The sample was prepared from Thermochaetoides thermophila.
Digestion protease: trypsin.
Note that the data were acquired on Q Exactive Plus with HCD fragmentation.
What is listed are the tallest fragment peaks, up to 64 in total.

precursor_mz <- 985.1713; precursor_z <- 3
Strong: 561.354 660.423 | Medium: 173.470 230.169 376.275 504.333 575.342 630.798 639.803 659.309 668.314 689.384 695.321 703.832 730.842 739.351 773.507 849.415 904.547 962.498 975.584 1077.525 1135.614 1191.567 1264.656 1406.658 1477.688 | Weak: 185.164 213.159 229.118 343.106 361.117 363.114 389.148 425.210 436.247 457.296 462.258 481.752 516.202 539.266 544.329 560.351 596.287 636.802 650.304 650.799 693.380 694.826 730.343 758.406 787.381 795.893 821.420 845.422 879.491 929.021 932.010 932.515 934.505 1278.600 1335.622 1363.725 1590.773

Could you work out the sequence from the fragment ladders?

The precursor, m/z 985.1713 with charge state 3+, has neutral mass 2952.492 Da.

y ladder (C-terminus first), start = water + proton (19.018):
y1 376.275: +357.257 = K(+229.16)
y2 504.333: +128.058 = Q
y3 561.354: +57.021 = G
y4 660.423: +99.069 = V
y5 773.507: +113.084 = L/I
y6 904.547: +131.040 = M
y7 975.584: +71.037 = A
y8 1135.614: +160.030 = C(+57.02)
y9 1264.656: +129.042 = E
y10 1363.725: +99.069 = V
Last y ion to whole peptide (MH+): 1589.77 = an unresolved gap

Starting from a proton (1.007), the b series reads from the N-terminus:
b2 462.258: +461.251 = a gap that may be M + T, after taking off the terminal +229.16 (this step gives no order)
b3 575.342: +113.084 = L/I
b4 689.384: +114.042 = N
b5 849.415: +160.031 = C(+57.02)
b6 962.498: +113.083 = L/I
b7 1077.525: +115.027 = D
b8 1191.567: +114.042 = N
b9 1278.600: +87.033 = S
b10 1335.622: +57.022 = G
b11 1406.658: +71.036 = A
b12 1477.688: +71.030 = A
b13 1590.773: +113.085 = L/I

Partial sequence: <gap 461.251>LNC(+57.02)LDNSGAALVEC(+57.02)AMLVGQK(+229.16). L stands for leucine or isoleucine, which have the same mass.

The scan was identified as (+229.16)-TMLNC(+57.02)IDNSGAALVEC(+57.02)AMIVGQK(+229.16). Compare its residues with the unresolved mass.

461.251 Da is (+229.16)-TM, whose residues add up to 461.251.
The peptide's calculated mass is 2952.495 Da.

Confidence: 99%
Fragment ions:
185.164	internal LV-CO
213.159	internal LV
229.118	internal ID
230.169	tag ion
343.106	internal EC(+57.02)A-H2O
361.117	internal EC(+57.02)A
363.114	internal C(+57.02)AM
376.275	y1
389.148	internal C(+57.02)ID
462.258	b2
504.333	y2
544.329	y3-NH3
561.354	y3
575.342	b3
660.423	y4
689.384	b4
773.507	y5
821.420	a5
849.415	b5
904.547	y6
934.505	a6
962.498	b6
975.584	y7
1077.525	b7
1135.614	y8
1191.567	b8
1264.656	y9
1278.600	b9
1335.622	b10
1363.725	y10
1406.658	b11
1477.688	b12
1590.773	b13